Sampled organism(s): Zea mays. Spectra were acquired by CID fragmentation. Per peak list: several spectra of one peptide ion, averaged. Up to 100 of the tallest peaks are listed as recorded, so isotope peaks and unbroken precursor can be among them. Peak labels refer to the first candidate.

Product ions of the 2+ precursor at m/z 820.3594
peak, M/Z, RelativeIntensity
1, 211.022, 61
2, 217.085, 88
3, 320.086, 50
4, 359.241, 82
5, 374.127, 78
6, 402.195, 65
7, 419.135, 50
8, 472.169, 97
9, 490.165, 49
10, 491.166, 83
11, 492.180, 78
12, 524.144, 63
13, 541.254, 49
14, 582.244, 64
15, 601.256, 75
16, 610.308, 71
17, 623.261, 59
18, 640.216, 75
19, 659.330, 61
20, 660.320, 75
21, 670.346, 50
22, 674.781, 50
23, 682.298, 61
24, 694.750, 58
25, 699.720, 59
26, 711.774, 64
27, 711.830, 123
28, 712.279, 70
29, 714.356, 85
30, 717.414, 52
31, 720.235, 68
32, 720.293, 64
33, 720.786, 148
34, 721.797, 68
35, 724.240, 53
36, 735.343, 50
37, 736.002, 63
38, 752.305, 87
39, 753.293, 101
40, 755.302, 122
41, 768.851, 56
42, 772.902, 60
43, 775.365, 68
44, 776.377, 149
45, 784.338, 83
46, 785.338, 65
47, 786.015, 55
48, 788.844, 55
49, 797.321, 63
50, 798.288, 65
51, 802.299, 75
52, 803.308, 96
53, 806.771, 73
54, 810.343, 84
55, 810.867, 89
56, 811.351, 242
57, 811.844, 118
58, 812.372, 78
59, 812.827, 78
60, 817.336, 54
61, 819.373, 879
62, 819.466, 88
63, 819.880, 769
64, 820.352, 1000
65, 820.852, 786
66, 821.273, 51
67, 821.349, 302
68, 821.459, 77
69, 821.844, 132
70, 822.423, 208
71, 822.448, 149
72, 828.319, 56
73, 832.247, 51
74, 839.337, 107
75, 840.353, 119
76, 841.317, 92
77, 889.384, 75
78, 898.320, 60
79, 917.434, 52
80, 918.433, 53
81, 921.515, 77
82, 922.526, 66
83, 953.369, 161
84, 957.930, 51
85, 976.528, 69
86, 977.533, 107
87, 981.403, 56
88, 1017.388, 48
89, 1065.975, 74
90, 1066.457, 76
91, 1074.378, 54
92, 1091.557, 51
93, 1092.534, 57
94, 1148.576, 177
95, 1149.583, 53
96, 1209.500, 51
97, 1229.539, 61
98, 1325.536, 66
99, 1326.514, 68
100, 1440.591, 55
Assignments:
ion	m/z
y4	492.180
y6	752.305
y7	839.337
y8	953.369
y9	1066.457
y12	1325.536
y13++	720.293
b4	402.195
y8-CH4SO	889.384
y10-H2O++	582.244
y13-NH3++	711.774
y14-NH3++	755.302
b8-NH3	784.338
precursor-H2O++	811.351
precursor++	820.352
internal NSGD	374.127
y13-NH3++ iso1	712.279
b8-NH3 iso1	785.338
precursor-H2O++ iso1	811.844
precursor++ iso1	820.852
precursor++ iso2	821.349
precursor++ iso3	821.844
Interpretation: LSNSGDLNSLM[Oxidation]DDDK 0.99
Modified residues: oxidation on M11
Calculated monoisotopic mass: 1638.7043 Da
Intensity explained: 35%
Order not fixed by the main ion series: L1-S2, G5-D6, L10-M11, D12-K15